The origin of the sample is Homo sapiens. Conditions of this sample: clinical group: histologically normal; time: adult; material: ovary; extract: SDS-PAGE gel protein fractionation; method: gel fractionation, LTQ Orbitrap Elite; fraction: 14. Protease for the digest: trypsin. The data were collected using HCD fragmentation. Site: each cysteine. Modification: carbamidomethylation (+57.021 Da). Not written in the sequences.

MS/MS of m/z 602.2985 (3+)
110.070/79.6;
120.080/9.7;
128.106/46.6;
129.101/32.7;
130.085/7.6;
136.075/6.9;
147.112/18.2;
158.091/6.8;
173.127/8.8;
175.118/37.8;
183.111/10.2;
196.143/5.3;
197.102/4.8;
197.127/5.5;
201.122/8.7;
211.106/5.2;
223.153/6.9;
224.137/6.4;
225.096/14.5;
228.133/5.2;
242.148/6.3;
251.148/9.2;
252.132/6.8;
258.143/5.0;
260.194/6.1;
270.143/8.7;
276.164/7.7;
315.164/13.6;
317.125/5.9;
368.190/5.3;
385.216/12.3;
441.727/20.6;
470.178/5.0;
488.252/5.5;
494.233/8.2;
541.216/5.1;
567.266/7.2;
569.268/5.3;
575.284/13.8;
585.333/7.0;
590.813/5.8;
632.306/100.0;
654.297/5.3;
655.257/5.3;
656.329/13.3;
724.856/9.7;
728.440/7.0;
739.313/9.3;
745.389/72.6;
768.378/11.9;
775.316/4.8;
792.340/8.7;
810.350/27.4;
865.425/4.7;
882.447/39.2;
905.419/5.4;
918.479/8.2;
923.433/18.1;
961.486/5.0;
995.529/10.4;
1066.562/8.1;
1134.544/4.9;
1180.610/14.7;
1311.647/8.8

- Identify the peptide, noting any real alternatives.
  [Acetyl]-LNSHMNALHLGSQANR - 99%

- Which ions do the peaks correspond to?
  110.070 -> Imm-H | 128.106 -> a_1 | 158.091 -> y_1-NH3 | 175.118 -> y_1 | 197.102 -> internal-SH-CO | 223.153 -> internal-LH-CO | 225.096 -> internal-SH | 242.148 -> a_2 | 251.148 -> internal-LH | 252.132 -> b_2-H2O | 258.143 -> internal-LGS | 270.143 -> b_2 | 317.125 -> internal-MNA | 441.727 -> y_8^2 | 470.178 -> internal-NSHM | 488.252 -> y_4 | 494.233 -> b_4 | 575.284 -> y_5 | 590.813 -> y_11^2 | 632.306 -> y_6 | 656.329 -> y_12^2 | 724.856 -> y_13^2 | 739.313 -> b_6 | 745.389 -> y_7 | 768.378 -> y_14^2 | 792.340 -> b_7-H2O | 810.350 -> b_7 | 865.425 -> y_8-NH3 | 882.447 -> y_8 | 905.419 -> b_8-H2O | 923.433 -> b_8 | 995.529 -> y_9 | 1066.562 -> y_10 | 1180.610 -> y_11 | 1311.647 -> y_12

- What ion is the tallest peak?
  The ion at m/z 632.306 is y_6, corresponding to the last 6 residues (GSQANR), charge 1+.

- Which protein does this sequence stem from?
  Glucose-6-phosphate 1-dehydrogenase (G6PD, P11413), residues 121 to 136.

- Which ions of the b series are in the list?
  b2, b4, b6, b7 and b8.